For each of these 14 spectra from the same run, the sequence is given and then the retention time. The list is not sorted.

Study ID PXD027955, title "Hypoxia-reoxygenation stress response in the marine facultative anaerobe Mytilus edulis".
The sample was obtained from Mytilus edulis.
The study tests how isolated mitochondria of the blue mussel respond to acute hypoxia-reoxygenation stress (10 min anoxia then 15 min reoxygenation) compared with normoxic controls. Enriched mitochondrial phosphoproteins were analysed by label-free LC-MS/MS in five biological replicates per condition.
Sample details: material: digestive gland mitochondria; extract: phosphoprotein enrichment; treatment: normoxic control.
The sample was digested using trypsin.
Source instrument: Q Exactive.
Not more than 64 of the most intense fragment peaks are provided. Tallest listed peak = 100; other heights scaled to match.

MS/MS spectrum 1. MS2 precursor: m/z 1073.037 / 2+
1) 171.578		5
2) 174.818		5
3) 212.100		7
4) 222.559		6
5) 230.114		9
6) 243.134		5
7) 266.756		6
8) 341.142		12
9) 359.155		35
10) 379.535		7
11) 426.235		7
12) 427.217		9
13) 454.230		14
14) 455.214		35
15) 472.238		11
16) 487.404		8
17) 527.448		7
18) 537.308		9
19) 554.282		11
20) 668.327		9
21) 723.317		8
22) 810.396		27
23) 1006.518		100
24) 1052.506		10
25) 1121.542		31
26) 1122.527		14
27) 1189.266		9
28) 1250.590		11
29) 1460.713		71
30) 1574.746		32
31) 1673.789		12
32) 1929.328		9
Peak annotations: 537.31 [y4]; 810.40 [y7]; 1006.52 [y9]; 1121.54 [y10]; 1250.59 [y11]; 1460.71 [y13]; 1574.75 [y14]; 230.11 [b2]; 359.16 [b3]; 472.24 [b4]; 212.10 [b2-18]; 341.14 [b3-18]; 454.23 [b4-18]; 455.21 [b4-17]; 554.28 [b5-17]; 668.33 [b6-17]; 1122.53 [b10-17]; 243.13 [EI internal]
Match: QTEIVNPLEDPVTGDQVYK (firm)
Recorded at 101.2 min

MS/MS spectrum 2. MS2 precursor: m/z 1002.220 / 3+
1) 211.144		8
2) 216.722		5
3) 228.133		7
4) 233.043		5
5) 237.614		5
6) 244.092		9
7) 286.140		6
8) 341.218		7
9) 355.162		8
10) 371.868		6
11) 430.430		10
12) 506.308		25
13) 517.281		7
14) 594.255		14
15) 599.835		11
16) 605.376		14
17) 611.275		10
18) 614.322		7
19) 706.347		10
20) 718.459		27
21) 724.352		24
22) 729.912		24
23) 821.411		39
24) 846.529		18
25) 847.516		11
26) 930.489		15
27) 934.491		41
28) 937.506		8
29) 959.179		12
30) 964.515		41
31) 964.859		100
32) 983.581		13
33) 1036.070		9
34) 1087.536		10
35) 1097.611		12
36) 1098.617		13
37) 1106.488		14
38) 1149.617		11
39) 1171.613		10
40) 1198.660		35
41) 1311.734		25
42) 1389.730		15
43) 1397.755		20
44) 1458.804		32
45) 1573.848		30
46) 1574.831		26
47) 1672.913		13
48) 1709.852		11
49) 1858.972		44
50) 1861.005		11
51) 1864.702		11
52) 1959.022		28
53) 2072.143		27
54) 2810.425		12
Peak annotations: 506.31 [y4]; 605.38 [y5]; 718.46 [y6]; 846.53 [y7]; 983.58 [y8]; 1097.61 [y9]; 1198.66 [y10]; 599.84 [y10^2]; 1311.73 [y11]; 1458.80 [y12]; 729.91 [y12^2]; 1573.85 [y13]; 1672.91 [y14]; 1858.97 [y16]; 1036.07 [y18^2]; 1149.62 [y20^2]; 1397.76 [y26^2]; 964.52 [y27^3]; 211.14 [b2]; 821.41 [b9]; 934.49 [b10]; 228.13 [NI internal]; 286.14 [VGE internal]; 341.22 [NIL internal]; 355.16 [PGAE internal]; 1098.62 [y9 M+1]
Match: IPPGAEAANILVGEVDFLTNHQIVAFIR (good)
Recorded at 151.4 min

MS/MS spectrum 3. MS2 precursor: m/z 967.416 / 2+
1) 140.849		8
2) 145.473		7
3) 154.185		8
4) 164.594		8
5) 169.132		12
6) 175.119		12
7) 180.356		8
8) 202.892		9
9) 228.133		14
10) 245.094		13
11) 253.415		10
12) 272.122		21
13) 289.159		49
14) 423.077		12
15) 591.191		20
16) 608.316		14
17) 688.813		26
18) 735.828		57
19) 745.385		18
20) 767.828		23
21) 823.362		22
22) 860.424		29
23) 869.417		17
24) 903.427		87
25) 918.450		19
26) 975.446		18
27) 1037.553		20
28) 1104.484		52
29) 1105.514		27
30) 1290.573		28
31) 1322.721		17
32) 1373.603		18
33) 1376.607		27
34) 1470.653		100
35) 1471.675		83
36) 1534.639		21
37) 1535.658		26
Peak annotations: 175.12 [y1]; 289.16 [y3]; 745.39 [y7]; 860.42 [y8]; 975.45 [y9]; 1104.48 [y10]; 1290.57 [y11]; 1534.64 [y13]; 767.83 [y13^2]; 272.12 [b3]; 1373.60 [y12-64]; 1470.65 [y13-64]; 735.83 [y13-64^2]; 823.36 [y14-17^2]
Match: DGVQPM[+15.9949]WEDDVNKDGGR (firm)
Recorded at 68.5 min

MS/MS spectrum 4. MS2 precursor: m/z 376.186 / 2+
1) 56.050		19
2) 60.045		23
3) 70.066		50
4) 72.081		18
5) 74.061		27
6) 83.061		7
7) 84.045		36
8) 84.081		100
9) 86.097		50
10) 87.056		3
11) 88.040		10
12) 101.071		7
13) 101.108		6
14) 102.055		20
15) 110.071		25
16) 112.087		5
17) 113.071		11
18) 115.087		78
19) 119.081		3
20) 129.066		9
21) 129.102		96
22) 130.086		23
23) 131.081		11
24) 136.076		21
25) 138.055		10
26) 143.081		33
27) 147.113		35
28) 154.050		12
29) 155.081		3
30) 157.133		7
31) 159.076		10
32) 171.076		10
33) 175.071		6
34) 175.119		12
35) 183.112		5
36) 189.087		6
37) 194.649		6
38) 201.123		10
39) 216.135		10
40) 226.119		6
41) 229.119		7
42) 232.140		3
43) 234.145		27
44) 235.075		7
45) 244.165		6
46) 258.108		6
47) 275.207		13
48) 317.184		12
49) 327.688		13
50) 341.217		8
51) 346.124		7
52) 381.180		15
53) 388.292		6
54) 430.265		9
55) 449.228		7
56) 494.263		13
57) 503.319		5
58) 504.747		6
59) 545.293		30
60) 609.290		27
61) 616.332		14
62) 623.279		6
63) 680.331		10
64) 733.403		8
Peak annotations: 147.11 [y1]; 234.15 [y2]; 381.18 [y3]; 494.26 [y4]; 609.29 [y5]; 680.33 [y6]; 143.08 [b2]; 258.11 [b3]; 129.10 [y1-18]; 130.09 [y1-17]; 216.14 [y2-18]; 317.18 [y3-64]; 430.27 [y4-64]; 545.29 [y5-64]; 616.33 [y6-64]; 115.09 [a2]; 60.05 [imm(S)]; 84.08 [imm(K-17)]; 86.10 [imm(L/I)]; 88.04 [imm(D)]; 101.11 [imm(K)]
Match: AADLM[+15.9949]SK (firm)
Recorded at 11.7 min

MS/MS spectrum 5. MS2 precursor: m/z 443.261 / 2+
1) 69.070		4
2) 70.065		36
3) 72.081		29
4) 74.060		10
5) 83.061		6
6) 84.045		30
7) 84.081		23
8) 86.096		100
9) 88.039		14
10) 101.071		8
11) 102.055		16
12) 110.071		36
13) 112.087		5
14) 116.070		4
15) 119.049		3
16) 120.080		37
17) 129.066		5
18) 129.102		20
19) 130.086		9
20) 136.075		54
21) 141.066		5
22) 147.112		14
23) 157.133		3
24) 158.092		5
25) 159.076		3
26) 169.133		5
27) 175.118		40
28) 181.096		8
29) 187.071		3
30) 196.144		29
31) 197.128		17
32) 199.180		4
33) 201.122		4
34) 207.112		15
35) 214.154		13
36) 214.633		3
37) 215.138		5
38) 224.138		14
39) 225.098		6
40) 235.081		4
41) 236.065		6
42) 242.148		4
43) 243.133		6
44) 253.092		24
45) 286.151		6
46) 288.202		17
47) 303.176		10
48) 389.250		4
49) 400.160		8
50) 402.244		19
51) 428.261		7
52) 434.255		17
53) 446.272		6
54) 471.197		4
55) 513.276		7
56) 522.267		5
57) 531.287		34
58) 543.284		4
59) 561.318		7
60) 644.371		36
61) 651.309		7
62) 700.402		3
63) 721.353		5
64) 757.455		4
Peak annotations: 175.12 [y1]; 303.18 [y2]; 402.24 [y3]; 531.29 [y4]; 644.37 [y5]; 757.46 [y6]; 242.15 [b2]; 158.09 [y1-17]; 286.15 [y2-17]; 513.28 [y4-18]; 224.14 [b2-18]; 101.07 [a1]; 214.15 [a2]; 434.26 [precursor-18^2]; 72.08 [imm(V)]; 84.05 [imm(E-18)]; 86.10 [imm(L/I)]; 102.06 [imm(E)]; 112.09 [imm(R-17)]
Match: QLIEVQR (firm)
Recorded at 46.0 min

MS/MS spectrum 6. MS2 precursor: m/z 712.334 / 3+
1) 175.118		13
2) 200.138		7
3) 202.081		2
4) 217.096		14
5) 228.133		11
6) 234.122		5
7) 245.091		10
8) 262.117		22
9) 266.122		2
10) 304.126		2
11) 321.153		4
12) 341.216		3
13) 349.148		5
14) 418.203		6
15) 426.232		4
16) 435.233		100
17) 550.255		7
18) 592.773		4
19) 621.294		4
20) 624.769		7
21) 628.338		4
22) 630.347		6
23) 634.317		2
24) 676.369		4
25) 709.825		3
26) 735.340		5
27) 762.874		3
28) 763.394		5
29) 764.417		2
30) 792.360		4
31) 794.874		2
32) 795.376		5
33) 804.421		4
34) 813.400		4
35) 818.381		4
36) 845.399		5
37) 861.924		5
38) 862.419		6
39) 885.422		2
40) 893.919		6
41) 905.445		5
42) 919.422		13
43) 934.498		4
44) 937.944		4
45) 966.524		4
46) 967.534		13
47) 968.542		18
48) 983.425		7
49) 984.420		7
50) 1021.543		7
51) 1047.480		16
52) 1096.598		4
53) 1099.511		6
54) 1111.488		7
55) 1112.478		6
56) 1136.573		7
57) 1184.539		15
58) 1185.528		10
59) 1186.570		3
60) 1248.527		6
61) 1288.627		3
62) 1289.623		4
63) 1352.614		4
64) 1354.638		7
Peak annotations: 175.12 [y1]; 435.23 [y3]; 550.26 [y4]; 621.29 [y5]; 735.34 [y6]; 983.43 [y8]; 1111.49 [y9]; 1248.53 [y10]; 624.77 [y10^2]; 709.83 [y12^2]; 794.87 [y14^2]; 845.40 [y15^2]; 893.92 [y16^2]; 262.12 [b2]; 349.15 [b3]; 418.20 [y3-17]; 919.42 [y8-64]; 1047.48 [y9-64]; 1184.54 [y10-64]; 592.77 [y10-64^2]; 1354.64 [y12-64]; 762.87 [y14-64^2]; 813.40 [y15-64^2]; 861.92 [y16-64^2]; 885.42 [y16-17^2]; 245.09 [b2-17]; 234.12 [a2]; 321.15 [a3]; 202.08 [NS internal]; 228.13 [GLG internal]; 266.12 [HQ internal]; 341.22 [GLGI internal]; 426.23 [PTGLG internal]; 862.42 [y16-64^2 M+1]; 984.42 [y8 M+1]
Match: FNSPTGLGIHQTM[+15.9949]NADPYR (firm)
Recorded at 65.3 min

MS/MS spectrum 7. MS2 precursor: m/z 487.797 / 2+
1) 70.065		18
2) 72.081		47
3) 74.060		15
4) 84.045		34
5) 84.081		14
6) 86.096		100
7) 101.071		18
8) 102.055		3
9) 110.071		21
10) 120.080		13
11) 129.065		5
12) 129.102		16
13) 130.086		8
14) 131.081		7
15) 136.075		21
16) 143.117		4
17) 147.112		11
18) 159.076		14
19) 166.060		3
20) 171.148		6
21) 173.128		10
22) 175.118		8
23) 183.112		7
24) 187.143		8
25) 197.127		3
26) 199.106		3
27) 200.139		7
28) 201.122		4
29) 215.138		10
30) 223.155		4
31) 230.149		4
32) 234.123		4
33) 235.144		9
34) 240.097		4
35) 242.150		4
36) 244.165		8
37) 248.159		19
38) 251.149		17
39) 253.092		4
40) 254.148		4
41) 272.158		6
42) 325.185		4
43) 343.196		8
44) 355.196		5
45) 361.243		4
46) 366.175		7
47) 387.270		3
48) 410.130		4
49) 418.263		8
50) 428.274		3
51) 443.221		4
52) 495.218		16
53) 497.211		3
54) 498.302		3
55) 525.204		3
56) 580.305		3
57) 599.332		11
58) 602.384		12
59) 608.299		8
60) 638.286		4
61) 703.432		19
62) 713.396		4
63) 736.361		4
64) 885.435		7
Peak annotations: 147.11 [y1]; 248.16 [y2]; 361.24 [y3]; 418.26 [y4]; 602.38 [y6]; 703.43 [y7]; 159.08 [b2]; 272.16 [b3]; 129.10 [y1-18]; 130.09 [y1-17]; 230.15 [y2-18]; 254.15 [b3-18]; 355.20 [b4-18]; 74.06 [a1]; 131.08 [a2]; 244.17 [a3]; 242.15 [IAG internal]; 343.20 [TIAG internal]; 84.08 [imm(K-17)]; 86.10 [imm(L/I)]
Match: TGLTIAGITK (firm)
Recorded at 71.5 min

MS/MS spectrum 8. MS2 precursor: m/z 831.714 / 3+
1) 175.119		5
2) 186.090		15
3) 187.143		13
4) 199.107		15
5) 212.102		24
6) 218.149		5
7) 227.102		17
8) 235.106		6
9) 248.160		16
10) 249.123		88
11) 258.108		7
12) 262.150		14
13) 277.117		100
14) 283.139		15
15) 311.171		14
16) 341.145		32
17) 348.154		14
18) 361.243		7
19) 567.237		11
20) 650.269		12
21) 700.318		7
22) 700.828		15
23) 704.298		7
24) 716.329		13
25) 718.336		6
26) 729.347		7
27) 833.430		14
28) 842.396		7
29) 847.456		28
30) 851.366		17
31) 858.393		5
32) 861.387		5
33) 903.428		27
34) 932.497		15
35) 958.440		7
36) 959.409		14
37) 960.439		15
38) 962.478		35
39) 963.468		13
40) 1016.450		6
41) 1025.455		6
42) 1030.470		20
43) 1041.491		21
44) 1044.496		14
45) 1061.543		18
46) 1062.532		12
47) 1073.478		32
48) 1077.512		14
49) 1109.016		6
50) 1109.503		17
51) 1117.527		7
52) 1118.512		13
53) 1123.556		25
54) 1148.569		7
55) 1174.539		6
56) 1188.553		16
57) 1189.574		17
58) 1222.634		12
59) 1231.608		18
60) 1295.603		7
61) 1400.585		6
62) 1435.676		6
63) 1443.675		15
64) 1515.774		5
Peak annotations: 248.16 [y2]; 361.24 [y3]; 847.46 [y7]; 962.48 [y8]; 1061.54 [y9]; 1148.57 [y10]; 1295.60 [y11]; 903.43 [y15^2]; 960.44 [y16^2]; 1073.48 [y18^2]; 1109.02 [y19^2]; 277.12 [b2]; 348.15 [b3]; 1231.61 [y11-64]; 1016.45 [y17-17^2]; 1041.49 [y18-64^2]; 249.12 [a2]; 199.11 [PE-28 internal]; 212.10 [NP internal]; 227.10 [PE internal]; 258.11 [QE internal]; 341.15 [PEN internal]; 567.24 [PENPE internal]; 704.30 [PENPEH internal]
Match: FEAPENPEHFM[+15.9949]SVDTQQELTK (firm)
Recorded at 79.1 min

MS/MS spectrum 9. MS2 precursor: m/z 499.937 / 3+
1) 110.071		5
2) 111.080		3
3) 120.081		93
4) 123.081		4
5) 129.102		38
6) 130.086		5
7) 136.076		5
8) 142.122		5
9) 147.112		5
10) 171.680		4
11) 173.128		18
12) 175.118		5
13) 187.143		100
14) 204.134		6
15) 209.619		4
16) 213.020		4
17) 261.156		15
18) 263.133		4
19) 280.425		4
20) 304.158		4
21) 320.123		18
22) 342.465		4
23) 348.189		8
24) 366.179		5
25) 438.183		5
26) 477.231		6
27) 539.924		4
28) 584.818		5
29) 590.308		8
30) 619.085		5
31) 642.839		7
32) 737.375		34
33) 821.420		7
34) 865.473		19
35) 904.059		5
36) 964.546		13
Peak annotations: 147.11 [y1]; 204.13 [y2]; 261.16 [y3]; 348.19 [y4]; 477.23 [y5]; 590.31 [y6]; 737.38 [y7]; 865.47 [y8]; 964.55 [y9]; 584.82 [y11^2]; 129.10 [y1-18]; 130.09 [y1-17]; 187.14 [a2]; 320.12 [DGF internal]; 120.08 [imm(F)]
Match: TLDGFVKFLESGGK (firm)
Recorded at 128.5 min

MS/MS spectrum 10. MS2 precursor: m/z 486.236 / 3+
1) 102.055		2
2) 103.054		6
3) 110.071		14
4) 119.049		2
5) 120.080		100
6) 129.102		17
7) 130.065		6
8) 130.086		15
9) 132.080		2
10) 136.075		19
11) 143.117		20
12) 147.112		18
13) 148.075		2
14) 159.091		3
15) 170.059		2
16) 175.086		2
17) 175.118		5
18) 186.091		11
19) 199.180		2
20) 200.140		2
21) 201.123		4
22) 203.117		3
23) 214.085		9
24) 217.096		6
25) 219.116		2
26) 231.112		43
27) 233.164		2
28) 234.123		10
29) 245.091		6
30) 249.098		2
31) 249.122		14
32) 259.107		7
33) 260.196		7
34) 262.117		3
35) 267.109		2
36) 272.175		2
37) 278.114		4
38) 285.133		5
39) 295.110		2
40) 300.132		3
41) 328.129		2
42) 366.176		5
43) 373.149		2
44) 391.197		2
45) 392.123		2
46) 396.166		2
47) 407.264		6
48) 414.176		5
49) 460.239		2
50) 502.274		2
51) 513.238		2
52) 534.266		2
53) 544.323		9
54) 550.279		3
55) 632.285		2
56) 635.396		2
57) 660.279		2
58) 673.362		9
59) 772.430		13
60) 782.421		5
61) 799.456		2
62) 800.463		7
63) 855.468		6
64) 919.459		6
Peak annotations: 147.11 [y1]; 260.20 [y2]; 407.26 [y3]; 544.32 [y4]; 673.36 [y5]; 772.43 [y6]; 919.46 [y7]; 460.24 [y7^2]; 129.10 [y1-18]; 130.09 [y1-17]; 855.47 [y7-64]; 259.11 [b2-18]; 373.15 [b3-18]; 102.06 [a1]; 249.12 [a2]; 234.12 [FN-28 internal]; 249.10 [EH-18 internal]; 262.12 [FN internal]; 267.11 [EH internal]; 285.13 [HF internal]; 295.11 [FM[+15.9949] internal]; 366.18 [VEH internal]; 396.17 [EHF-18 internal]; 414.18 [EHF internal]; 110.07 [imm(H)]; 120.08 [imm(F)]
Match: EFNFM[+15.9949]VEHFLK (firm)
Recorded at 101.3 min

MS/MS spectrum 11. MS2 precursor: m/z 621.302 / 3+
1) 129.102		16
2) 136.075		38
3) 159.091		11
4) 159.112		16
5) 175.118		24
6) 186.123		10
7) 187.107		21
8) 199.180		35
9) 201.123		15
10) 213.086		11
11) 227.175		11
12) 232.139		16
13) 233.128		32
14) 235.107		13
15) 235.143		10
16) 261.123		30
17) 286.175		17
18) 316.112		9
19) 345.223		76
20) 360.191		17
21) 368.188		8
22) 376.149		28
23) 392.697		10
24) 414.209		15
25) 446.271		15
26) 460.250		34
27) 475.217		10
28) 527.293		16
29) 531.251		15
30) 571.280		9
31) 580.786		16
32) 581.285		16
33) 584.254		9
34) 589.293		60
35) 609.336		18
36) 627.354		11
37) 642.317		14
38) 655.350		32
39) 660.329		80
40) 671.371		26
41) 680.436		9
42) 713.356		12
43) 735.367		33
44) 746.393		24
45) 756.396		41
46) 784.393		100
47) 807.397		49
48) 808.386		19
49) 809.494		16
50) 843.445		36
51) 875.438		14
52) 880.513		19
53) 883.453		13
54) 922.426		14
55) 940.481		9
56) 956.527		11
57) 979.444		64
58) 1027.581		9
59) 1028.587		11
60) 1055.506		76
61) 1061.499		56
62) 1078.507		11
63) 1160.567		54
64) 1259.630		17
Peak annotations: 175.12 [y1]; 232.14 [y2]; 345.22 [y3]; 460.25 [y4]; 589.29 [y5]; 660.33 [y6]; 807.40 [y7]; 922.43 [y8]; 979.44 [y9]; 1078.51 [y10]; 414.21 [b4]; 527.29 [b5]; 655.35 [b6]; 784.39 [b7]; 392.70 [b7^2]; 883.45 [b8]; 940.48 [b9]; 1055.51 [b10]; 571.28 [y5-18]; 642.32 [y6-18]; 531.25 [y10-17^2]; 627.35 [a6]; 756.40 [a7]; 316.11 [AED internal]
Match: AADRLQEVGDFAEDIGR (good)
Probable second peptide in the scan: ILDPYVVGEEHYTVAR (3+), giving 227.18 [b2]; 446.27 [y4]; 609.34 [y5]; 746.39 [y6]; 875.44 [y7]; 1061.50 [y9]; 1160.57 [y10]; 1259.63 [y11]
Recorded at 96.3 min

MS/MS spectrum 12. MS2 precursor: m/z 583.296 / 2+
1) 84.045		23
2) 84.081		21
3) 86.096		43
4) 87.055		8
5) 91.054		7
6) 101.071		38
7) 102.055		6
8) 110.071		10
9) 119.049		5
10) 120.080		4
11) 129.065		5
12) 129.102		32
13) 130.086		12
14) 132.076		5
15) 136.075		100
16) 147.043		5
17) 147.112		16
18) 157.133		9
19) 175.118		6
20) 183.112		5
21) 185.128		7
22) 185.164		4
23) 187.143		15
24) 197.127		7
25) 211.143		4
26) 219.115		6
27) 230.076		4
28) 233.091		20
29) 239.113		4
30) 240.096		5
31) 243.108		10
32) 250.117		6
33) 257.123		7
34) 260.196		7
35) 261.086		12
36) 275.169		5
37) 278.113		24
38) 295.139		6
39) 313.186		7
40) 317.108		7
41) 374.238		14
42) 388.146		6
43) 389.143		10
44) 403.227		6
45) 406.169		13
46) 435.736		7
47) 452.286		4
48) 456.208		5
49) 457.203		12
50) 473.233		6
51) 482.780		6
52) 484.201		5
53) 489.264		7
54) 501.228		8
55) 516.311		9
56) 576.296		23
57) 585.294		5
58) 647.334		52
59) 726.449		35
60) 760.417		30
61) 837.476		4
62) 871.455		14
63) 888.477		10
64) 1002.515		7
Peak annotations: 147.11 [y1]; 260.20 [y2]; 374.24 [y3]; 489.26 [y4]; 576.30 [y5]; 647.33 [y6]; 760.42 [y7]; 888.48 [y8]; 1002.52 [y9]; 278.11 [b2]; 406.17 [b3]; 129.10 [y1-18]; 130.09 [y1-17]; 871.46 [y8-17]; 435.74 [y8-18^2]; 261.09 [b2-17]; 389.14 [b3-17]; 250.12 [a2]; 157.13 [LA-28 internal]; 185.13 [LA internal]; 230.08 [DN internal]; 243.11 [NQ internal]; 313.19 [QLA internal]; 317.11 [SDN internal]; 388.15 [ASDN internal]; 84.05 [imm(Q-17)]; 84.08 [imm(K-17)]; 86.10 [imm(L/I)]; 87.06 [imm(N)]; 101.07 [imm(Q)]; 136.08 [imm(Y)]
Match: YNQLASDNLK (firm)
Recorded at 42.3 min

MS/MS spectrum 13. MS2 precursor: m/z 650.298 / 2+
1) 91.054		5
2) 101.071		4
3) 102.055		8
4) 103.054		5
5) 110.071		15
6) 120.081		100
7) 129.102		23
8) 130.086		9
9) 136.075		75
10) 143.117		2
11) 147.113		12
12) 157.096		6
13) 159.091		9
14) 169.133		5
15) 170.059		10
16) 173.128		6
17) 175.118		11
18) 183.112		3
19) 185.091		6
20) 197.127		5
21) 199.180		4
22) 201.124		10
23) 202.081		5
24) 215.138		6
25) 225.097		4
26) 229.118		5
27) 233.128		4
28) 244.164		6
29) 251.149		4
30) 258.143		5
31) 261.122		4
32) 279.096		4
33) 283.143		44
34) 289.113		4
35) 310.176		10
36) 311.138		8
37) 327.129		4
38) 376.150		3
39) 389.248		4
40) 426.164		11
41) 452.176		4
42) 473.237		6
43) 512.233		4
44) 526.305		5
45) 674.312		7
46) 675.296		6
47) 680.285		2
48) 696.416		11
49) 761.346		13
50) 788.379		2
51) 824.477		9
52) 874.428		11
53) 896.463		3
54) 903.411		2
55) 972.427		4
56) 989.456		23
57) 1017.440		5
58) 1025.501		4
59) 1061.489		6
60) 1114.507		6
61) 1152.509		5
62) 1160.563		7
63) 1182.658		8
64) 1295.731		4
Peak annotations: 147.11 [y1]; 310.18 [y2]; 473.24 [y3]; 674.31 [y5]; 761.35 [y6]; 874.43 [y7]; 989.46 [y8]; 1152.51 [y9]; 311.14 [b2]; 426.16 [b3]; 129.10 [y1-18]; 130.09 [y1-17]; 283.14 [a2]; 173.13 [LS-28 internal]; 183.11 [LS-18 internal]; 201.12 [LS internal]; 202.08 [SN internal]; 229.12 [DL internal]; 279.10 [YD internal]; 289.11 [SSN internal]; 452.18 [SSNY internal]; 120.08 [imm(F)]; 136.08 [imm(Y)]
Match: FYDLSSNYYK (firm)
Recorded at 82.8 min

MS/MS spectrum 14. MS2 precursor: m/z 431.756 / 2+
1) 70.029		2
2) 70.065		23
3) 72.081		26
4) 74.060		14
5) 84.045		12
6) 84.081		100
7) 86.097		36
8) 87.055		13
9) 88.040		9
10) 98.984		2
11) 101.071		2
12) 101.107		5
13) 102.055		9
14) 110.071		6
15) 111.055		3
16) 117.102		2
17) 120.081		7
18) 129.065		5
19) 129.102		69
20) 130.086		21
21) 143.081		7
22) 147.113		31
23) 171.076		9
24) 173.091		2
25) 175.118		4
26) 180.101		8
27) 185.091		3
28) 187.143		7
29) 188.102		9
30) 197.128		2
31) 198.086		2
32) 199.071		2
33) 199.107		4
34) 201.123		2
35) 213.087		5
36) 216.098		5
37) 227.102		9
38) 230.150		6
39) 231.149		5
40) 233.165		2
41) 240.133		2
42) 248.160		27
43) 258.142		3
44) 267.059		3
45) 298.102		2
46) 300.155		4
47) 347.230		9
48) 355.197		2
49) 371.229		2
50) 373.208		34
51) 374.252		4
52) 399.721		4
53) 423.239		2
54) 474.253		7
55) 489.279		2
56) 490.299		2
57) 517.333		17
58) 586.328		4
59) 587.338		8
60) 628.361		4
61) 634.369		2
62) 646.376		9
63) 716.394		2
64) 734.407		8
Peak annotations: 147.11 [y1]; 373.21 [y3]; 474.25 [y4]; 587.34 [y5]; 734.41 [y6]; 490.30 [b4]; 716.39 [b6]; 129.10 [y1-18]; 130.09 [y1-17]; 258.14 [y2-18]; 355.20 [y3-18]; 101.11 [a1]; 423.24 [precursor-17^2]; 70.07 [imm(P)]; 74.06 [imm(T)]; 84.05 [imm(E-18)]; 84.08 [imm(K-17)]; 86.10 [imm(L/I)]; 102.06 [imm(E)]; 120.08 [imm(F)]
Match: KFLTPEK (firm)
Recorded at 20.9 min